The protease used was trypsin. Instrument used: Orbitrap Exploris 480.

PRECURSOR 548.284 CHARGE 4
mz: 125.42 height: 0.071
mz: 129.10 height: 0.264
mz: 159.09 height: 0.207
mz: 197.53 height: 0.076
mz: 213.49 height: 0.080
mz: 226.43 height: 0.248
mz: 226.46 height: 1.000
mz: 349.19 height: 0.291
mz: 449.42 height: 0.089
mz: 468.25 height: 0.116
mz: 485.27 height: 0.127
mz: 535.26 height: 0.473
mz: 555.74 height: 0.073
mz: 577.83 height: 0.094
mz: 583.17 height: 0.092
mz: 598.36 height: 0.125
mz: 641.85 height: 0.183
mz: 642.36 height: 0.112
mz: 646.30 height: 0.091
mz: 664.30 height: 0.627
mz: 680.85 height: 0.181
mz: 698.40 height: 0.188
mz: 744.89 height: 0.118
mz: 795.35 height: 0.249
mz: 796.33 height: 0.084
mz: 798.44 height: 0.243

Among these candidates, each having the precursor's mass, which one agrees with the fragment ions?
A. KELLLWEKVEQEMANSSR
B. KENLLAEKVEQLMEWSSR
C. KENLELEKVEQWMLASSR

It's B: KENLLAEKVEQLMEWSSR.

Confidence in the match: confident, 99%
Fragment assignments: 349.19 is y3; 535.26 is y4; 664.30 is y5; 795.35 is y6; 485.27 is b4; 598.36 is b5; 798.44 is b7; 577.83 is b10++; 641.85 is b11++; 698.40 is b12++; 646.30 is y5-H2O; 468.25 is b4-NH3; 159.09 is immonium W